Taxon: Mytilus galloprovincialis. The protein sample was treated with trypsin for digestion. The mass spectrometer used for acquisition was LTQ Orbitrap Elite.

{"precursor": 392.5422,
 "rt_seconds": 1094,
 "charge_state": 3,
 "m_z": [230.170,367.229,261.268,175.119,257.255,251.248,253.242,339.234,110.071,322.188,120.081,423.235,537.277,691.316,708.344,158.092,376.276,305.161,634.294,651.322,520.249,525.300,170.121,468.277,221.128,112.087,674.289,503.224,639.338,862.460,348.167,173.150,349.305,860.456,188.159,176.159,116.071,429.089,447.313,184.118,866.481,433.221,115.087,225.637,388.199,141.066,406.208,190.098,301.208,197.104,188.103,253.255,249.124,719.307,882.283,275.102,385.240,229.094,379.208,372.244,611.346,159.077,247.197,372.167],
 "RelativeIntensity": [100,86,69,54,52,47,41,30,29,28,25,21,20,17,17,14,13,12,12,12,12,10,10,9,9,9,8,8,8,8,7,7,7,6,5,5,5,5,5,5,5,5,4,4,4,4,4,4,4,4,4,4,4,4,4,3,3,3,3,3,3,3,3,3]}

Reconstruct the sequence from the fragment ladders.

Taking the precursor at m/z 392.5422 with its charge of 3+, we get a neutral mass of 1174.605 Da.

Reading the y ions from the C-terminus, with water plus a proton (19.018) as the start:
y1 175.119: +156.101 = R
y2 322.188: +147.069 = F
y3 423.235: +101.047 = T
y4 537.277: +114.042 = N
y5 651.322: +114.045 = N
y6 708.344: +57.022 = G
From the last y ion up to MH+: 467.27 = a gap (could be H + T, after taking off the terminal +229.16, in either order)

Beginning at a proton (1.007), read the b ions from the N-terminus:
b1 367.229: +366.222 = H with the terminal +229.16
b2 468.277: +101.048 = T
b3 525.300: +57.023 = G
b4 639.338: +114.038 = N

The peptide matched here is [+229.1629]-HTGNNTFR; its mass is calculated as 1174.605 Da.

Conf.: almost certain
Fragment annotation: {"110.071": "immonium H", "112.087": "immonium R-NH3", "120.081": "immonium F", "141.066": "int TG-H2O", "158.092": "y1-NH3+", "159.077": "int TG", "175.119": "y1+", "184.118": "b1++", "221.128": "int TF-CO", "225.637": "b2-H2O++", "229.094": "int NN", "230.170": "intact tag", "249.124": "int TF", "305.161": "y2-NH3+", "322.188": "y2+", "339.234": "a1+", "367.229": "b1+", "406.208": "y3-NH3+", "423.235": "y3+", "468.277": "b2+", "520.249": "y4-NH3+", "525.300": "b3+", "537.277": "y4+", "611.346": "a4+", "634.294": "y5-NH3+", "639.338": "b4+", "651.322": "y5+", "691.316": "y6-NH3+", "708.344": "y6+"}